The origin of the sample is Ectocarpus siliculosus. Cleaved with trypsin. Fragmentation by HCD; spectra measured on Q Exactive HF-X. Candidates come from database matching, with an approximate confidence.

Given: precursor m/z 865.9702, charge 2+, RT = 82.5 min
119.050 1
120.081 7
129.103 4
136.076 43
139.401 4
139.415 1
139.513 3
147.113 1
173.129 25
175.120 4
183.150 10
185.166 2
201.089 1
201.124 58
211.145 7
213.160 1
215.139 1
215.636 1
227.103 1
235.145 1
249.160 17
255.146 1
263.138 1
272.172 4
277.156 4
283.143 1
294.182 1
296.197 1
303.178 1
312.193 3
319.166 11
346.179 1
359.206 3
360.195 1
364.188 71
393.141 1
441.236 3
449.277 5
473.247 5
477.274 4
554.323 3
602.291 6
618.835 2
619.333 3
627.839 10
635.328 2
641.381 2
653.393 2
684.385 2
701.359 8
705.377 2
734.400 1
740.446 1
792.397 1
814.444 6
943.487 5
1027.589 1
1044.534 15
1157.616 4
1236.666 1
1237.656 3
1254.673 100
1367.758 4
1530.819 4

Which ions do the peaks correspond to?
| m/z | ion |
|---|---|
| 1254.673 | y11+ |
| 364.188 | b3+ |
| 201.124 | b2+ |
| 136.076 | immonium Y |
| 173.129 | a2+ |
| 249.160 | internal-YI-CO |
| 1044.534 | y9+ |
| 627.839 | y11++ |
| 183.150 | internal-IP-CO |
| 701.359 | y6+ |
| 211.145 | internal-IP |
| 814.444 | y7+ |
| 602.291 | y5+ |
| 473.247 | y4+ |
| 943.487 | y8+ |
| 449.277 | a4+ |
| 1530.819 | y13+ |
| 1367.758 | y12+ |
| 272.172 | y2+ |
| 277.156 | internal-YI |
| 477.274 | b4+ |
| 1157.616 | y10+ |
| 175.120 | y1+ |
| 441.236 | internal-PITE |
| 359.206 | y3+ |
| 312.193 | internal-PIT |
| 1237.656 | y11-NH3+ |
| 554.323 | internal-PITEL |
| 619.333 | y11-NH3++ |
| 618.835 | y11-H2O++ |
| 185.166 | internal-LV-CO |
| 684.385 | y12++ |
| 653.393 | internal-PITELV |
| 215.139 | internal-IT |
| 1236.666 | y11-H2O+ |
| 213.160 | internal-LV |
| 346.179 | b3-H2O+ |
| 263.138 | internal-VY |
| 294.182 | internal-PIT-H2O |
| 255.146 | y2-NH3+ |
| 235.145 | internal-VY-CO |

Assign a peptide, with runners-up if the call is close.
TVYIPITELVENSPR
P(correct): 99%
Competing matches: none

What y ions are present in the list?
y1, y2, y3, y4, y5, y6, y7, y8, y9, y10, y11, y12 and y13.

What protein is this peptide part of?
Pyrophosphate-dependent phosphofructose kinase (Esi_0216_0030, D7FRM0), residues 446 to 460.